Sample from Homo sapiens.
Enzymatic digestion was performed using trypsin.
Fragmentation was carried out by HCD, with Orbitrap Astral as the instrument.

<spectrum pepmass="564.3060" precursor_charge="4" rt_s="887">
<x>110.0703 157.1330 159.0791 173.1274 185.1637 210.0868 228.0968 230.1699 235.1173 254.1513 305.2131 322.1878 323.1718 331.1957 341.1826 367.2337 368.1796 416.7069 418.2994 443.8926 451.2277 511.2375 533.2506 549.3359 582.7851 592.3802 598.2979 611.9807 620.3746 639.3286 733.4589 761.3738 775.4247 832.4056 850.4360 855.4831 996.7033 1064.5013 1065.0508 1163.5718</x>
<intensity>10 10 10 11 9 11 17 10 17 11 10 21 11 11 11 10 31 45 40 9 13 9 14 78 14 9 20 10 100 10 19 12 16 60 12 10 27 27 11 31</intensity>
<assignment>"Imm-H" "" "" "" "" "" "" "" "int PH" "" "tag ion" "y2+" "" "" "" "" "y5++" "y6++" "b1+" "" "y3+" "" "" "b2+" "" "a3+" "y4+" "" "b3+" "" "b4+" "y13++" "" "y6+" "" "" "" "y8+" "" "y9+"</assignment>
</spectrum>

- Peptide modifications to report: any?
  Yes (a TMTpro tag on the N-terminus).

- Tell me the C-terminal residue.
  Arginine, i.e. R.

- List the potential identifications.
  - (tmtpro)-LMALSSAIVTMPHFEFR (99%)